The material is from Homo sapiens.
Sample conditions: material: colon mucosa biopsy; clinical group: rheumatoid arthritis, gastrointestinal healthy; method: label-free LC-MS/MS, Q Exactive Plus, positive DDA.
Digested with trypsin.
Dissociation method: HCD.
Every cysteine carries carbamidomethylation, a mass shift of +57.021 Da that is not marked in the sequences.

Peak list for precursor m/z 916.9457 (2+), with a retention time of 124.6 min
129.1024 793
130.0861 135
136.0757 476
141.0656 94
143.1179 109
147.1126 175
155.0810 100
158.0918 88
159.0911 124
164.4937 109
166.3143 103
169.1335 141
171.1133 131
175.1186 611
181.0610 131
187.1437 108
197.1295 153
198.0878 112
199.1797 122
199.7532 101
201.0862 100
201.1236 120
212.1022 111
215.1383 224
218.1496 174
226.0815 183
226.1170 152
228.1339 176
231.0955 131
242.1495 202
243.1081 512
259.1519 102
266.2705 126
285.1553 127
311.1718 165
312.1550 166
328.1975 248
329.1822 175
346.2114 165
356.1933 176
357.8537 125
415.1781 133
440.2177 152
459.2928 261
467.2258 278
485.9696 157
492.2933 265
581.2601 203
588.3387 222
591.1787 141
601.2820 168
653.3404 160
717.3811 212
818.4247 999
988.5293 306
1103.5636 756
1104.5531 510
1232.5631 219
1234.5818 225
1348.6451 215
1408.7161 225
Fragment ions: y1-H2O at 129.1024 | y1-NH3 at 130.0861 | y1 at 147.1126 | y2-NH3 at 201.1236 | y2 at 218.1496 | b3 at 242.1495 | internal GIN at 285.1553 | y3-H2O at 328.1975 | y3-NH3 at 329.1822 | y3 at 346.2114 | b4 at 356.1933 | y4 at 459.2928 | b5-NH3 at 467.2258 | b6-NH3 at 581.2601 | y5 at 588.3387 | y6 at 717.3811 | y7 at 818.4247 | y9 at 988.5293 | y10 at 1103.5636 | y11 at 1234.5818 | y12 at 1348.6451
Best hit: AGINQNMDAVTEELQAK via the M+1 peak
Confidence: 0.90
Not ruled out: none
Elemental formula: C75H126N22O29S | Bond coverage: 13 of 16 | Protein match: Microtubule-actin cross-linking factor 1, isoforms 1/2/3/4/5 (MACF1, Q9UPN3) | Position in protein: 4990-5006 | Neutral mass: 1831.877 Da (M+1 peak)